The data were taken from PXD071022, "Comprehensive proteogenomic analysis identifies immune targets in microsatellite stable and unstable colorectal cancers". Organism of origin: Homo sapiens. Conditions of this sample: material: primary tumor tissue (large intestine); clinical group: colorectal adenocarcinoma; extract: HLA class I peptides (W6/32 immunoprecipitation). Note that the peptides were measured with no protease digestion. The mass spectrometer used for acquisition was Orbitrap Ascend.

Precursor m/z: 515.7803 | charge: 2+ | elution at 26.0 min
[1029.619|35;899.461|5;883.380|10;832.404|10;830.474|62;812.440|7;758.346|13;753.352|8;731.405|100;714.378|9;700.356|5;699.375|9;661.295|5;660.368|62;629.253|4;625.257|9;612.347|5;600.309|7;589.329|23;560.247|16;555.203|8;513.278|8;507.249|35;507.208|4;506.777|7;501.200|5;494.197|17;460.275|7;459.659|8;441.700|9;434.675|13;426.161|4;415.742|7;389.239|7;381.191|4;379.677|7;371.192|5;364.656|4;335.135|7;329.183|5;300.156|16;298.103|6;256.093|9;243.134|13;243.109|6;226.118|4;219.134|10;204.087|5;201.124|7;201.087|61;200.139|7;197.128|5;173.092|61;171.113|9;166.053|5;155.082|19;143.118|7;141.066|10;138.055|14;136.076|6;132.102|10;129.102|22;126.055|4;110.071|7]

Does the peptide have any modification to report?
No, none to report.

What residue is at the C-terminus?
L/I, that is, leucine or isoleucine.

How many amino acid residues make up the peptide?
10 residues.

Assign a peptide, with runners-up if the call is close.
AEVAAKNQSL
Conf.: high

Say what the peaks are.
731.405 [y7]; 830.474 [y8]; 660.368 [y6]; 201.087 [b2]; 173.092 [a2]; 589.329 [y5]; 300.156 [b3]; 132.102 [y1]; 219.134 [y2]; 714.378 [y7-NH3]; 171.113 [internal VA]; 200.139 [internal AK]; 506.777 [precursor-H2O++]; 415.742 [y8++]; 201.124 [y2-H2O]; 143.118 [internal VA-CO]; 243.109 [internal NQ]; 899.461 [b9]; 371.192 [b4]; 329.183 [y3-H2O]

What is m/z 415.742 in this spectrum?
You are looking at y8++ at m/z 415.742, which corresponds to the last 8 residues (VAAKNQSL), charge 2+.